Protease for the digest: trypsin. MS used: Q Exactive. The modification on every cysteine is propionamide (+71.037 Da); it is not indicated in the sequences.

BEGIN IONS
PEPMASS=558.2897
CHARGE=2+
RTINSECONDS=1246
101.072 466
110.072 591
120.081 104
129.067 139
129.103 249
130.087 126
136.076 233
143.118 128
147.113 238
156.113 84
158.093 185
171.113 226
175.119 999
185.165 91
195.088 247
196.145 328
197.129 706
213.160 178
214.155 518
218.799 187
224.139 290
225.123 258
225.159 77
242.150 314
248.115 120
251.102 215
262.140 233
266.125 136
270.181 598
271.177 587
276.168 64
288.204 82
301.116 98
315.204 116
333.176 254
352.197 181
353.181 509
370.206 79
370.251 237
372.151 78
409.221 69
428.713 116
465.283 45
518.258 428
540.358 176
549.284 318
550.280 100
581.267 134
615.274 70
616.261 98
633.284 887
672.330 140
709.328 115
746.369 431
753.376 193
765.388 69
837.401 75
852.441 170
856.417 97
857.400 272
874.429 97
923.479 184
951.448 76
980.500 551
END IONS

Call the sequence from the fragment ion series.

Precursor (2+) at m/z 558.2897: neutral mass 1114.565 Da.

Starting from water plus a proton (19.018), the y series reads from the C-terminus:
y1 147.113: +128.095 = K
y2 262.140: +115.027 = D
y3 333.176: +71.036 = A
y5 518.258: +185.082 = possibly A + N, or G + Q
y6 633.284: +115.026 = tentatively D
y7 746.369: +113.085 = L/I
y8 874.429: +128.060 = Q
Spacing between the final y ion and MH+: 241.14 = possibly L/I + Q

b-ion ladder, read starting at the N-terminus, from a single proton (1.007):
b2 242.150: +241.143 = possibly L/I + Q
b3 370.206: +128.056 = Q

That gives <241.143>QL<115.026><185.082>ADK; these steps do not settle the rest. L stands for leucine or isoleucine, which have the same mass.

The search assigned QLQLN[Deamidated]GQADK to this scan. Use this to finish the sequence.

Gap 241.143 -> QL (241.143)
Gap 115.026 -> N[Deamidated] (115.027)
Gap 185.082 -> GQ (185.080)
Whole peptide: calculated 1114.562 Da, measured 1114.565.

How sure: almost certain, 99%
Peaks accounted for:
m/z 147.11: y1
m/z 262.14: y2
m/z 333.18: y3
m/z 518.26: y5
m/z 633.28: y6
m/z 746.37: y7
m/z 874.43: y8
m/z 242.15: b2
m/z 370.21: b3
m/z 129.10: y1-18
m/z 130.09: y1-17
m/z 615.27: y6-18
m/z 616.26: y6-17
m/z 856.42: y8-18
m/z 857.40: y8-17
m/z 428.71: y8-18^2
m/z 224.14: b2-18
m/z 225.12: b2-17
m/z 352.20: b3-18
m/z 353.18: b3-17
m/z 465.28: b4-18
m/z 765.39: b7-18
m/z 951.45: b9-18
m/z 101.07: a1
m/z 214.16: a2
m/z 549.28: p-18^2
m/z 301.12: N[Deamidated]GQ internal
m/z 372.15: N[Deamidated]GQA internal